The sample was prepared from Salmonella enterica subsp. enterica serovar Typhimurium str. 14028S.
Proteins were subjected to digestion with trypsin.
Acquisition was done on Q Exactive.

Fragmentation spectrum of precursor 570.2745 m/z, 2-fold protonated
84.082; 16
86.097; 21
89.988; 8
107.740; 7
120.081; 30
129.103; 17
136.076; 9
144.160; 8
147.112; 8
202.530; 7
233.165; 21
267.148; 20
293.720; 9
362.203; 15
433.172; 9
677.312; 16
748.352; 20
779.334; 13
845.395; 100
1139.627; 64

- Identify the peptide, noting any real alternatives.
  {"FFPAEAN(+0.98)GGTK": 0.95}

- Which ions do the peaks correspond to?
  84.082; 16 K-NH3 immonium
86.097; 21 none
89.988; 8 none
107.740; 7 none
120.081; 30 F immonium
129.103; 17 y1-H2O
136.076; 9 none
144.160; 8 none
147.112; 8 y1
202.530; 7 none
233.165; 21 none
267.148; 20 a2
293.720; 9 none
362.203; 15 y4
433.172; 9 none
677.312; 16 y7
748.352; 20 y8
779.334; 13 none
845.395; 100 y9
1139.627; 64 none